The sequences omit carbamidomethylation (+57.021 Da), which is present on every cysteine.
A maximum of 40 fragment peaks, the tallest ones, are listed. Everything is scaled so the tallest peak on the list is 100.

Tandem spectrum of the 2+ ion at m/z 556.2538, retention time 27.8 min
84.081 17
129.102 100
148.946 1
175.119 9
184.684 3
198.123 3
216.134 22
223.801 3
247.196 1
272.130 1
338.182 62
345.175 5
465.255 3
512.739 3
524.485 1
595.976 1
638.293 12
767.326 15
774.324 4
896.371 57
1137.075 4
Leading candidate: SKEEANDYR
ID confidence: 0.99
Modifications: none
Formula: C45H70N14O19
Explained intensity: 64%
Backbone bonds with an ion: 6 of 8
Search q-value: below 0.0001
From protein: Aspartyl/glutamyl-tRNA(Asn/Gln) amidotransferase subunit B (gatB, Q88PC0)
Residues: 263-271
Organism: Pseudomonas putida
Order taken from the database: A5-D7
Peak assignments: y1 at 175.119 | y2 at 338.182 | y5 at 638.293 | y6 at 767.326 | y7 at 896.371 | y8 2+ at 512.739 | b2 at 216.134 | b3 at 345.175 | b7 at 774.324 | b2-H2O at 198.123 | K-NH3 immonium at 84.081

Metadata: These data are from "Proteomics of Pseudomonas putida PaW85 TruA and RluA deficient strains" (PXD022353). Species of origin: Pseudomonas putida KT2440. Sample details: strain: PaW85 (KT2440 isogenic); material: whole cells; genotype: wild type; medium: M9 glucose + casamino acids; time: mid-log phase. Digest: trypsin. Which instrument? LTQ Orbitrap XL.